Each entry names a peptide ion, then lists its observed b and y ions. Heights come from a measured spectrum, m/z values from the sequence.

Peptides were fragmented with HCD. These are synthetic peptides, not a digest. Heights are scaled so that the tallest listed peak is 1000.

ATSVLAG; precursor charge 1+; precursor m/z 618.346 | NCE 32
147.076  91 [y2]
173.092  409 [b2]
260.124  364 [b3]
260.160  341 [y3]
359.193  1000 [b4]
472.277  318 [b5]
543.314  91 [b6]

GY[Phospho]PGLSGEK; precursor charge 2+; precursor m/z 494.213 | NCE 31
147.113  30 [y1]
301.058  420 [b2]
333.177  40 [y3]
344.187  550 [y7^2+]
420.209  100 [y4]
465.702  20 [y8^2+]
533.293  40 [y5]
590.314  170 [y6]
687.367  1000 [y7]

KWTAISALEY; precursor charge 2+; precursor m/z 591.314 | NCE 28
182.081  1000 [y1]
311.124  190 [y2]
315.182  30 [b2]
344.195  20 [b6^2+]
379.713  70 [b7^2+]
416.229  40 [b3]
424.208  60 [y3]
436.255  50 [b8^2+]
487.266  60 [b4]
500.777  20 [b9^2+]
582.277  20 [y5]
600.350  320 [b5]
687.382  120 [b6]
758.420  730 [b7]
867.446  20 [y8]
871.504  680 [b8]
1000.546  580 [b9]

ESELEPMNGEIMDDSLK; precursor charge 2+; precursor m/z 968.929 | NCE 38
147.113  329 [y1]
217.082  411 [b2]
260.197  123 [y2]
346.124  1000 [b3]
347.229  288 [y3]
459.209  110 [b4]
462.256  301 [y4]
577.283  178 [y5]
708.323  589 [y6]
821.407  466 [y7]
950.450  96 [y8]
1007.471  466 [y9]
1121.514  274 [y10]
1349.608  671 [y12]

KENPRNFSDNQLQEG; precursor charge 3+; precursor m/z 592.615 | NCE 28
205.082  110 [y2]
333.140  80 [y3]
372.188  20 [b3]
443.730  30 [b7^2+]
446.225  10 [y4]
487.246  40 [b8^2+]
544.760  90 [b9^2+]
601.781  170 [b10^2+]
665.810  1000 [b11^2+]
722.352  730 [b12^2+]
786.382  590 [b13^2+]
850.903  10 [b14^2+]
1088.512  10 [b9]
1202.555  10 [b10]

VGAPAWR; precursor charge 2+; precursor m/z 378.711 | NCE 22
157.097  460 [b2]
175.119  30 [y1]
228.134  250 [b3]
265.148  880 [y4^2+]
300.666  260 [y5^2+]
361.198  30 [y2]
432.235  100 [y3]
529.288  1000 [y4]
600.325  200 [y5]
657.347  890 [y6]

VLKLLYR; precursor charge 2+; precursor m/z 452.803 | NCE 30
175.119  270 [y1]
213.160  50 [b2]
338.182  160 [y2]
341.255  90 [b3]
451.266  490 [y3]
454.339  40 [b4]
564.350  1000 [y4]
567.423  20 [b5]

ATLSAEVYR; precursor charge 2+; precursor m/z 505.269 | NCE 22
173.092  380 [b2]
175.119  40 [y1]
286.176  40 [b3]
338.182  80 [y2]
362.685  10 [y6^2+]
373.208  100 [b4]
419.227  460 [y7^2+]
437.251  80 [y3]
444.245  30 [b5]
469.751  90 [y8^2+]
566.293  260 [y4]
573.288  20 [b6]
637.330  390 [y5]
672.356  20 [b7]
724.362  1000 [y6]
837.446  670 [y7]
938.494  20 [y8]

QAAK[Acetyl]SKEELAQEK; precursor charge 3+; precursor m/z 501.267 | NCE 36
147.113  540 [y1]
200.103  230 [b2]
271.140  170 [b3]
276.155  430 [y2]
404.214  190 [y3]
475.251  1000 [y4]
531.277  450 [y9^2+]
588.335  520 [y5]
616.330  460 [y10^2+]
651.849  340 [y11^2+]
678.344  40 [b12^2+]
687.367  70 [y12^2+]
717.378  650 [y6]
846.420  700 [y7]
974.515  80 [y8]
1061.547  200 [y9]

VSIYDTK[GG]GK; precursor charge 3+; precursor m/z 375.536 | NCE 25
147.113  30 [y1]
187.108  190 [b2]
204.134  210 [y2]
274.164  10 [y4^2+]
300.192  20 [b3]
413.209  120 [y6^2+]
446.272  210 [y3]
463.255  20 [b4]
469.751  30 [y7^2+]
513.267  20 [y8^2+]
547.320  280 [y4]
578.282  20 [b5]
662.347  510 [y5]
825.410  1000 [y6]

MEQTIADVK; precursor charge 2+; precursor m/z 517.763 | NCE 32
147.113  330 [y1]
246.181  1000 [y2]
261.090  680 [b2]
273.168  20 [y5^2+]
361.208  240 [y3]
387.721  20 [y7^2+]
389.149  150 [b3]
432.245  610 [y4]
490.197  70 [b4]
545.329  320 [y5]
603.281  20 [b5]
646.377  710 [y6]
774.436  650 [y7]
903.478  360 [y8]

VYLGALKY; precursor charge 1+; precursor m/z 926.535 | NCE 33
182.081  40 [y1]
263.139  710 [b2]
310.176  1000 [y2]
376.223  190 [b3]
423.260  430 [y3]
433.245  350 [b4]
494.297  160 [y4]
504.282  1000 [b5]
551.319  410 [y5]
617.366  220 [b6]
664.403  340 [y6]
745.461  80 [b7]
827.466  160 [y7]

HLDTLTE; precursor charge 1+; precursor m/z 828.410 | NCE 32
249.108  60 [y2]
251.150  1000 [b2]
366.177  390 [b3]
467.225  410 [b4]
580.309  340 [b5]
681.357  140 [b6]

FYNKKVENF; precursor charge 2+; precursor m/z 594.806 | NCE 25
166.086  110 [y1]
280.129  270 [y2]
311.139  310 [b2]
409.172  70 [y3]
425.182  110 [b3]
439.740  340 [y7^2+]
455.245  90 [b7^2+]
508.240  40 [y4]
512.267  360 [b8^2+]
521.272  1000 [y8^2+]
553.277  50 [b4]
636.335  180 [y5]
681.372  90 [b5]
764.430  180 [y6]
780.440  210 [b6]
878.473  690 [y7]
909.483  340 [b7]
1023.526  50 [b8]
1041.536  90 [y8]